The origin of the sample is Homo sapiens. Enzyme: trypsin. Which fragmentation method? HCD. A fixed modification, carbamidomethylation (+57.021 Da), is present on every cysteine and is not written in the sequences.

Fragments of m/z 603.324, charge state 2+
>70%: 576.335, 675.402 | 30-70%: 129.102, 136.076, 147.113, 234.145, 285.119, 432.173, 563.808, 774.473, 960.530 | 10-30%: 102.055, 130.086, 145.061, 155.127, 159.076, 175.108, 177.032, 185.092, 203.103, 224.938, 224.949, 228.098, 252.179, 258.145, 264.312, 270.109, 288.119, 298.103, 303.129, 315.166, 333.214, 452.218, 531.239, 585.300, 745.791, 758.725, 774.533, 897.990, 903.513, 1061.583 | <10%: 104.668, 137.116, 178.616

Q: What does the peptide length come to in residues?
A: Number of residues: 12.

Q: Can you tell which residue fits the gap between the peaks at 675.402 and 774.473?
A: The difference is 99.071, which corresponds to valine (V), residue mass 99.068.

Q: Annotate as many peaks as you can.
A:
* 102.055 = immonium E
* 129.102 = y1-18
* 130.086 = y1-17
* 145.061 = b1
* 147.113 = y1
* 159.076 = internal TG
* 228.098 = b2-18
* 234.145 = y2
* 270.109 = internal TGE-18
* 285.119 = b3-18
* 288.119 = internal TGE
* 303.129 = b3
* 333.214 = y3
* 432.173 = b4
* 531.239 = b5
* 576.335 = y6
* 675.402 = y7
* 774.473 = y8
* 903.513 = y9
* 960.530 = y10
* 1061.583 = y11

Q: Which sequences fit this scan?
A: (+43.01)-TTGEVVSGVVSK
Match confidence: 99%

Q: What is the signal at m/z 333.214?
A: The peak at m/z 333.214 comes from y3, that is, the last 3 residues (VSK), charge 1+.